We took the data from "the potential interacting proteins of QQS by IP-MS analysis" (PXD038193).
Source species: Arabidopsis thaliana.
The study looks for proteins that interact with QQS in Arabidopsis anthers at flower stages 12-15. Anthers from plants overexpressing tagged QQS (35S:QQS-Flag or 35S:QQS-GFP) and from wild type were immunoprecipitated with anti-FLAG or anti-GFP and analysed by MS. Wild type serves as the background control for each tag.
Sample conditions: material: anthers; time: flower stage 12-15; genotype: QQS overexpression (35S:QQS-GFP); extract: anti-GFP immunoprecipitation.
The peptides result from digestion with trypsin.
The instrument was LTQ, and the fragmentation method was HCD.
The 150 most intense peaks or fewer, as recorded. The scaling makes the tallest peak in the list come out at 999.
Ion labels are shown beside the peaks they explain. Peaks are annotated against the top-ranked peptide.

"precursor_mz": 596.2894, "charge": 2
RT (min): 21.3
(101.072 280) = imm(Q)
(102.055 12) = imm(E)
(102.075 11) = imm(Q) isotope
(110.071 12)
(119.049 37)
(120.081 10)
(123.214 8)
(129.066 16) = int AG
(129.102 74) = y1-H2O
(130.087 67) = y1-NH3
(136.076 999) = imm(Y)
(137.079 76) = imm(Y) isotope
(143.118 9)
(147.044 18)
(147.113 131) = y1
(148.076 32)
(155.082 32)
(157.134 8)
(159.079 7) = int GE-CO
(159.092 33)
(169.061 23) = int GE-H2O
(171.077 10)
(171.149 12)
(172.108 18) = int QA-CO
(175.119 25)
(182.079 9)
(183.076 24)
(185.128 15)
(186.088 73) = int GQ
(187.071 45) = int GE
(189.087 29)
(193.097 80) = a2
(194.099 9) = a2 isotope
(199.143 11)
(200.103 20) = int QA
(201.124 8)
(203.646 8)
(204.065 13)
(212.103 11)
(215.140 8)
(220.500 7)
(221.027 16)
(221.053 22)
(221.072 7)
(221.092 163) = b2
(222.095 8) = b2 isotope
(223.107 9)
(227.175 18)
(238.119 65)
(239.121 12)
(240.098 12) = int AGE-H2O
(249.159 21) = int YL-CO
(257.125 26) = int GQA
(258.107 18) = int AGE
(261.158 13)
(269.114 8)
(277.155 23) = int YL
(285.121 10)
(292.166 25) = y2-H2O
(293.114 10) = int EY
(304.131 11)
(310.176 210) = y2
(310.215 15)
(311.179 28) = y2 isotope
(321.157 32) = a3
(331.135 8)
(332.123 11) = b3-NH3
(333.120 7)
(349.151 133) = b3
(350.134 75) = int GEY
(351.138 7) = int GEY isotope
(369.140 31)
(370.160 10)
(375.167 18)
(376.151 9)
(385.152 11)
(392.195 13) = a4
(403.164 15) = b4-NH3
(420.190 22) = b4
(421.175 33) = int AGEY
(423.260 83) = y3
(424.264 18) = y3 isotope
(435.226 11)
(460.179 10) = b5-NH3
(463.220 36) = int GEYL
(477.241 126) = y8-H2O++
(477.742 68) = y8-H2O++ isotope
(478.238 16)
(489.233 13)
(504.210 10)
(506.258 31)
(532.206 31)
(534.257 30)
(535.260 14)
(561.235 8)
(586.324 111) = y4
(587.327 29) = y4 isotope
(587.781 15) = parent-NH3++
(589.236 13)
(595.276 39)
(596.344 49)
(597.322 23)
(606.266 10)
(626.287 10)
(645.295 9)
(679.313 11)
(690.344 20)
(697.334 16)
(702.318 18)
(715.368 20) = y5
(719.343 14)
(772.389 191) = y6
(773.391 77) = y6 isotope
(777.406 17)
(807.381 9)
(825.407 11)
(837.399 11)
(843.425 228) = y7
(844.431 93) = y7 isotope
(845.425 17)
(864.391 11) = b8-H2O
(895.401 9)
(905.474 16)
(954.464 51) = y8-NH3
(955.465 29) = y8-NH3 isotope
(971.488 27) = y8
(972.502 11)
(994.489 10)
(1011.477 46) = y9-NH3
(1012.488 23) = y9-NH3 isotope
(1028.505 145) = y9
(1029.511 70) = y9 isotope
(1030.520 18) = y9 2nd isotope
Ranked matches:
1. YGQAGEYLYK: confident, 99%
Chemical formula: C56H78N12O17
Calculated monoisotopic mass: 1190.5608 Da
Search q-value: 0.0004
Measured neutral mass: 1190.564 Da
Specificity: one end was not made by the enzyme